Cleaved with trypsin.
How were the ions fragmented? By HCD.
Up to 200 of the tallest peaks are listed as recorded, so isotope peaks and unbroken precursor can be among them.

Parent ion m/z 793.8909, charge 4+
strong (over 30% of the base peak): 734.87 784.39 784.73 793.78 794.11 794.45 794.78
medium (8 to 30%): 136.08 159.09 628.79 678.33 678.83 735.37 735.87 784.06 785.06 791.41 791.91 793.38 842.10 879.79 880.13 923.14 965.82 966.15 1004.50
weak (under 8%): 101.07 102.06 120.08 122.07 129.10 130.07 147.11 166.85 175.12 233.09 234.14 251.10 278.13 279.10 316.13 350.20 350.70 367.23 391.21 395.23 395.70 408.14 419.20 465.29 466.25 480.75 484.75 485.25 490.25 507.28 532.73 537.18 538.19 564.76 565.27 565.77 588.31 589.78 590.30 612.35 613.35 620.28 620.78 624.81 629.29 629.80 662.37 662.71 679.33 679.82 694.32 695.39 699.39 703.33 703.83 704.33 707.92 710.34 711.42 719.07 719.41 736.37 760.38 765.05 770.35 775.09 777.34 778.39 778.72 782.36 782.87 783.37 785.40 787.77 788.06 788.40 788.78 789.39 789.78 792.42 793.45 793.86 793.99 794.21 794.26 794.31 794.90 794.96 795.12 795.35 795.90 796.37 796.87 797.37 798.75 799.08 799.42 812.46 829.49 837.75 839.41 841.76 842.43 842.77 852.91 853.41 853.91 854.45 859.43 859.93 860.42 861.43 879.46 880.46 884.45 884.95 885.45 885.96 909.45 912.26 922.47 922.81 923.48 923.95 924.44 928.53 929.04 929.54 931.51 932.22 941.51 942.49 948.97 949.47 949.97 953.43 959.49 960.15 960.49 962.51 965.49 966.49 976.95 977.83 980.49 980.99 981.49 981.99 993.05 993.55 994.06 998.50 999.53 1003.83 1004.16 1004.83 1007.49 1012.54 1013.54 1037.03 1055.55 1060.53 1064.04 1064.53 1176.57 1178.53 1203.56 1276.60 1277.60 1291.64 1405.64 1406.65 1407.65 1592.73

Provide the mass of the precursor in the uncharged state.
Mass (neutral) 3171.534 Da, computed as (m/z − 1.00728) × 4.

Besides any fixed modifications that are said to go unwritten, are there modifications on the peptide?
Yes, it bears carbamidomethylation on C17.

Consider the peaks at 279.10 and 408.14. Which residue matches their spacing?
The separation is 129.04, consistent with glutamate (E) at residue mass 129.04.

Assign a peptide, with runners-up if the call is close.
1. YDEELEERLVEWIIVQC(+57.02)GPDVGRPDR - very high, 99%

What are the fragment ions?
imm(Q): 101.07
imm(E): 102.06
imm(Y): 136.08
imm(W): 159.09
y1: 175.12
a2: 251.10
b2: 279.10
int EW: 316.13
y6²⁺: 350.20
y6²⁺ 13C: 350.70
b3: 408.14
y9²⁺: 484.75
y9²⁺ 13C: 485.25
y13³⁺: 490.25
b8²⁺: 532.73
b4: 537.18
y10²⁺: 564.76
y10²⁺ 13C: 565.27
y10²⁺ 13C2: 565.77
y11-NH3²⁺: 620.28
y11-NH3²⁺ 13C: 620.78
y11²⁺: 628.79
y11²⁺ 13C: 629.29
y11²⁺ 13C2: 629.80
y12²⁺: 678.33
y12²⁺ 13C: 678.83
y12²⁺ 13C2: 679.33
b11-H2O²⁺: 694.32
y6: 699.39
b11²⁺: 703.33
b11²⁺ 13C: 703.83
b11²⁺ 13C2: 704.33
y13²⁺: 734.87
y13²⁺ 13C: 735.37
y13²⁺ 13C2: 735.87
y13²⁺ 13C3: 736.37
precursor-H2O⁴⁺: 789.39
y14²⁺: 791.41
y14²⁺ 13C: 791.91
y14²⁺ 13C2: 792.42
b12²⁺: 796.37
b12²⁺ 13C: 796.87
b12²⁺ 13C2: 797.37
y20³⁺: 798.75
y20³⁺ 13C: 799.08
y20³⁺ 13C2: 799.42
y21³⁺: 841.76
y21³⁺ 13C: 842.10
y21³⁺ 13C2: 842.43
y21³⁺ 13C3: 842.77
b13²⁺: 852.91
b13²⁺ 13C: 853.41
b13²⁺ 13C2: 853.91
y22³⁺: 879.46
y15²⁺: 884.45
y15²⁺ 13C: 884.95
y15²⁺ 13C2: 885.45
y15²⁺ 13C3: 885.96
b14²⁺: 909.45
y23³⁺: 922.47
y23³⁺ 13C: 922.81
y23³⁺ 13C2: 923.14
y23³⁺ 13C3: 923.48
y16²⁺: 948.97
y16²⁺ 13C: 949.47
y16²⁺ 13C2: 949.97
y24³⁺: 965.49
y24³⁺ 13C: 965.82
y24³⁺ 13C2: 966.15
y24³⁺ 13C3: 966.49
y25³⁺: 1003.83
y25³⁺ 13C: 1004.16
y25³⁺ 13C2: 1004.50
y25³⁺ 13C3: 1004.83
b10: 1276.60
b10 13C: 1277.60
b11: 1405.64
b11 13C: 1406.65
b11 13C2: 1407.65

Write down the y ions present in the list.
y1, y6, y9, y10, y11, y12, y13, y14, y15, y16, y20, y21, y22, y23, y24 and y25.

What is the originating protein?
Transgelin (TAGLN, Q01995), residues 22 to 47.

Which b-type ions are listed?
b2, b3, b4, b8, b10, b11, b12, b13 and b14.